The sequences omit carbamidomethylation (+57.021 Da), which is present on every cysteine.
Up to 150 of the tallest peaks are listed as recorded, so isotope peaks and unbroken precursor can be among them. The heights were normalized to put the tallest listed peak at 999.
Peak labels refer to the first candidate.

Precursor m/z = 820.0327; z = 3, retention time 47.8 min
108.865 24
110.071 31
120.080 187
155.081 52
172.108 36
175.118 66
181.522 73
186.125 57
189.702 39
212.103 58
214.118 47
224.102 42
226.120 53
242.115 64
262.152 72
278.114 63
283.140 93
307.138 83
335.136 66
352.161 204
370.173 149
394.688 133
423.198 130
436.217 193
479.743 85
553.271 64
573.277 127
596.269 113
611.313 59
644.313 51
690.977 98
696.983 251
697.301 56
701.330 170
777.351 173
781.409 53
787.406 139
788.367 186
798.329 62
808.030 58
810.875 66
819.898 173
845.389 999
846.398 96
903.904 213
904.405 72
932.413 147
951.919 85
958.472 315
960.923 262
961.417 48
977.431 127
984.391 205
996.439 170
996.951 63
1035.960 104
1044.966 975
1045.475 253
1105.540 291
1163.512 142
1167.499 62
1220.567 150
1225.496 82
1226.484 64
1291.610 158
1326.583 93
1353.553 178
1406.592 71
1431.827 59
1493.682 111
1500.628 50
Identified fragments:
ion	m/z
H immonium	110.071
F immonium	120.080
int GP	155.081
y1	175.118
int GPG	212.103
int PGS-H2O	224.102
b3	226.120
int PGS	242.115
y2	262.152
b4	283.140
b5-H2O	352.161
b5	370.173
y8++	394.688
y9++	423.198
y4	436.217
y10++	479.743
y11++	553.271
y5	573.277
y6	644.313
y7	701.330
y25+++	777.351
y8	788.367
y9	845.389
y9 isotope	846.398
y18++	903.904
y18++ isotope	904.405
y19++	932.413
y20-H2O++	951.919
y10	958.472
y20++	960.923
y20++ isotope	961.417
y21++	996.439
y22-H2O++	1035.960
y22++	1044.966
y22++ isotope	1045.475
y11	1105.540
b14	1167.499
y12	1220.567
y13	1291.610
b16	1353.553
y15	1493.682
b17	1500.628
Candidates, best first:
1) AGPGSPAGGPTDSDADFLGSGAHSSSR - very strong, 99%
Modifications: none
Precursor error: -1.2 ppm
Explained intensity: 74%
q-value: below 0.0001
Protein match: Oxidation resistance protein 1 (TGME49_209450, S8F8W3)
Protein positions: 340-366
Protein's organism: Toxoplasma gondii
Neutral mass: 2457.076 Da
Order not shown by the fragments: A1-G2, P10-D12, S13-D14

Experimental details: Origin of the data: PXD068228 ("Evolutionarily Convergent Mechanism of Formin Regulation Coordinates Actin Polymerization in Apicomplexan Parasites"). The analysed material came from Toxoplasma gondii ME49. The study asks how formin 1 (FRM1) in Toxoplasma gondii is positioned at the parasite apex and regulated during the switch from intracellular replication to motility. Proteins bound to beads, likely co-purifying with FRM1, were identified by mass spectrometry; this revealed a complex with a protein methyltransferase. Digest: trypsin. The mass spectrometer used for acquisition was Orbitrap Eclipse.